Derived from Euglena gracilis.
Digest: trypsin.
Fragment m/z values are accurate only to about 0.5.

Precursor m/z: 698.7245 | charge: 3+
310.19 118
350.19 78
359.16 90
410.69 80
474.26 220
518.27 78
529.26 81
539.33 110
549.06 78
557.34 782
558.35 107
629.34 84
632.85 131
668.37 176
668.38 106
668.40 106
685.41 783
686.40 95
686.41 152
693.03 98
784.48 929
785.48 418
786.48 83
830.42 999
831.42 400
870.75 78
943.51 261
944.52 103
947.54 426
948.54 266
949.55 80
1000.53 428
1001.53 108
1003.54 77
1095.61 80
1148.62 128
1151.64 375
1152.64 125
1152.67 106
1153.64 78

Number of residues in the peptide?
Number of residues: 19.

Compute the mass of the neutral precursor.
Take the m/z, subtract 1.00728, multiply what remains by 3, and you get 2093.152 Da.

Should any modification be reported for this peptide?
None to report.

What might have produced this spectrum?
GRLAMVAMLGFYVQPLVTK
Reliability: firm, 99%

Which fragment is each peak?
{"b3-NH3": 310.19, "b7++": 350.19, "y8++": 474.26, "b5": 529.26, "y5": 557.34, "y5 isotope": 558.35, "y11++": 632.85, "y6-NH3": 668.37, "y6": 685.41, "y6 isotope": 686.40, "precursor-H2O+++": 693.03, "y7": 784.48, "y7 isotope": 785.48, "b8": 830.42, "b8 isotope": 831.42, "b9": 943.51, "b9 isotope": 944.52, "y8": 947.54, "y8 isotope": 948.54, "b10": 1000.53, "b10 isotope": 1001.53, "y10": 1151.64, "y10 isotope": 1152.64}

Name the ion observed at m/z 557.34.
The signal at m/z 557.34 corresponds to y5, namely the last 5 residues (PLVTK), charge 1+.